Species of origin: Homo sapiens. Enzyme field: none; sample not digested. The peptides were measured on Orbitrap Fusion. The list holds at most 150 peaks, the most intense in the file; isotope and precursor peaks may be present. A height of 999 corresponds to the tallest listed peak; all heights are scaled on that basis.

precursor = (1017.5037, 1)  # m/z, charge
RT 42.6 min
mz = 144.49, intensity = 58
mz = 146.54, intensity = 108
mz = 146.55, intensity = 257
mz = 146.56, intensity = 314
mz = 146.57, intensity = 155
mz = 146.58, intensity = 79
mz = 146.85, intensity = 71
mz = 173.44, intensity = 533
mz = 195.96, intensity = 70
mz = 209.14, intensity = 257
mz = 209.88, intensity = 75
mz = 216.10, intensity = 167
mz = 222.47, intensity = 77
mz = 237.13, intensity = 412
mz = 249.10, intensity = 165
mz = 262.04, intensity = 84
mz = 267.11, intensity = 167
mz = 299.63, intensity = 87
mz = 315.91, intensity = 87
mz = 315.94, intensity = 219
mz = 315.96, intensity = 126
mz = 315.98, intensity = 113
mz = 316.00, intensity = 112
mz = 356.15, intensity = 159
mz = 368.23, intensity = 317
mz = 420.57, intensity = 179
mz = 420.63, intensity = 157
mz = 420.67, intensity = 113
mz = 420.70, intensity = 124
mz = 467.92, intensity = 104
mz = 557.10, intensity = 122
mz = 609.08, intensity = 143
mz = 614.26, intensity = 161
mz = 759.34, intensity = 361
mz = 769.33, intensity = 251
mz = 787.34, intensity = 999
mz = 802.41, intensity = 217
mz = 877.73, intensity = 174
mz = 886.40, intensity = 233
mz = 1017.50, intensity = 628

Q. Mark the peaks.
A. 368.23 [y(3) +HVL], 802.41 [y(7)], 216.10 [b(2) +SQ], 787.34 [b(7)], 886.40 [b(8) +V], 769.33 [b(7)-18], 759.34 [a(7)], 1017.50 [precursor]

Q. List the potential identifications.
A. {"SQFGTEHVL": 0.95}

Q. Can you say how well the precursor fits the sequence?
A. By calculation the m/z is 1017.5000, which means an error of +3.7 ppm.

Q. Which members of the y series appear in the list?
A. y3 and y7.

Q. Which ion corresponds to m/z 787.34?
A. m/z 787.34 = b(7); the first 7 residues (SQFGTEH), charge 1+.